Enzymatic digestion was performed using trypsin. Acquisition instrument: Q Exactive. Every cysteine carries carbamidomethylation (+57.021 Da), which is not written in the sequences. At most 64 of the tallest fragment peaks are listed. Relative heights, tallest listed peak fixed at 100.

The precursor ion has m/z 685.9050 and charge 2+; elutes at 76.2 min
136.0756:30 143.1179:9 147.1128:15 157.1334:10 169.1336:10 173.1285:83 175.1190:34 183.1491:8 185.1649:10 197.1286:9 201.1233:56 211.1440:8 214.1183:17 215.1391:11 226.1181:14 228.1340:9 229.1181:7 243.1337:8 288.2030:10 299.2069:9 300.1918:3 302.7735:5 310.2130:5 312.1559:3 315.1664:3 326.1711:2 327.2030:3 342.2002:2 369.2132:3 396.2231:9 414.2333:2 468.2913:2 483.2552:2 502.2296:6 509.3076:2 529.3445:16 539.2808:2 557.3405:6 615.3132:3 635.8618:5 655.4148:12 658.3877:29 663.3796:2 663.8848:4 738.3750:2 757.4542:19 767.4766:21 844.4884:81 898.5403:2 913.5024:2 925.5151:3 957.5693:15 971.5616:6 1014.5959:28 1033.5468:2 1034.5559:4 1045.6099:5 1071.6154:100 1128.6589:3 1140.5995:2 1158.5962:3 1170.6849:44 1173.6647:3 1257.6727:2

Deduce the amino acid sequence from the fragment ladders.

For precursor m/z 685.9050 and charge 2+: neutral mass 1369.795 Da.

From the C-terminus, the y series, with water plus one proton (19.018) as its origin:
y1 175.1190: +156.1012 = R
y2 288.2030: +113.0840 = L/I
y4 529.3445: +241.1415 = possibly L/I + Q (order not shown)
y5 658.3877: +129.0432 = E
y6 757.4542: +99.0665 = V
y7 844.4884: +87.0342 = S
y8 957.5693: +113.0809 = L/I
y9 1014.5959: +57.0266 = G
y10 1071.6154: +57.0195 = G
y11 1170.6849: +99.0695 = V
Remainder from the last y ion to MH+: 200.12 = possibly L/I + S, or T + V (order not shown)

b series, read from the N-terminus, starting from a proton (1.007):
b2 201.1233: +200.1160 = possibly L/I + S, or T + V (order not shown)
b3 300.1918: +99.0685 = V
b ion 414.2333: +114.0415 = perhaps N, or G + G

Sequence with mass gaps: [200.1160]VGGLSVE[241.1415]LR. Read L as L or I.

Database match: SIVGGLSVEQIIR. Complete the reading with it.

200.1160 = SI (calculated 200.116)
241.1415 = QI (calculated 241.143)
The peptide's calculated mass is 1369.793 Da.

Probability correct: 0.99
Fragment annotation: 173.1285 a2 | 175.1190 y1 | 201.1233 b2 | 214.1183 internal VGG | 228.1340 internal GGL | 229.1181 internal VE | 288.2030 y2 | 300.1918 b3 | 315.1664 internal GGLS | 327.2030 internal IVGG | 396.2231 b5-H2O | 414.2333 b5 | 509.3076 b6-H2O | 529.3445 y4 | 658.3877 y5 | 757.4542 y6 | 844.4884 y7 | 957.5693 y8 | 1014.5959 y9 | 1071.6154 y10 | 1170.6849 y11